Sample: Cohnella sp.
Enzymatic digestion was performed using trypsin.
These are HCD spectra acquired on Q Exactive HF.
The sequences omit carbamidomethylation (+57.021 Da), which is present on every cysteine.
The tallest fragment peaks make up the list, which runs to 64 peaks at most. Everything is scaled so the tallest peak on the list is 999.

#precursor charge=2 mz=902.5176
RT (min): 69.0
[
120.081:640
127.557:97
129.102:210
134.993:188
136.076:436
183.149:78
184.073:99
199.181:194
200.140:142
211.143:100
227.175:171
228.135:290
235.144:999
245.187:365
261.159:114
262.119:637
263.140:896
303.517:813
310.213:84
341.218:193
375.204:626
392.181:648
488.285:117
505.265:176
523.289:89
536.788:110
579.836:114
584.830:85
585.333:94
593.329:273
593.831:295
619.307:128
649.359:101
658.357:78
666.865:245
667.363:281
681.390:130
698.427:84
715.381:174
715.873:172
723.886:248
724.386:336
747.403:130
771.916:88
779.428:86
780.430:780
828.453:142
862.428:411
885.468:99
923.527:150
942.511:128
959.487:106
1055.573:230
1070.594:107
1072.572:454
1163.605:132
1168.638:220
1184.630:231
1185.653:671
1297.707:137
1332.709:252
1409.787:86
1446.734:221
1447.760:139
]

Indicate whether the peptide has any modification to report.
None.

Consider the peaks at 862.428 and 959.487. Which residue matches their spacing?
They sit 97.059 apart, and that matches proline (P) (residue mass 97.053).

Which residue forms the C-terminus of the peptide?
L/I, that is, leucine or isoleucine.

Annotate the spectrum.
245.187  y2+
263.140  b2+
392.181  b3+
505.265  b4+
619.307  b5+
747.403  b6+
862.428  b7+
959.487  b8+
1072.572  b9+
536.788  b9++
1185.653  b10+
593.329  b10++
1332.709  b11+
666.865  b11++
723.886  b12++
780.430  b13++
227.175  y2-H2O+
698.427  y12-NH3++
1168.638  b10-NH3+
658.357  b11-NH3++
715.381  b12-NH3++
771.916  b13-NH3++
828.453  b14-NH3++
235.144  a2+
183.149  PL-CO internal
200.140  LN-CO internal
211.143  PL internal
228.135  LN internal
261.159  LF internal
262.119  FN internal
341.218  NLL internal
375.204  LFN internal
488.285  LLFN internal
120.081  imm F
136.076  imm Y
593.831  b10++ iso1
667.363  b11++ iso1
724.386  b12++ iso1

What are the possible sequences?
YVELNKDPLLFNLLI
Assignment confidence: 0.99

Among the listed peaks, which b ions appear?
b2, b3, b4, b5, b6, b7, b8, b9, b10, b11, b12 and b13.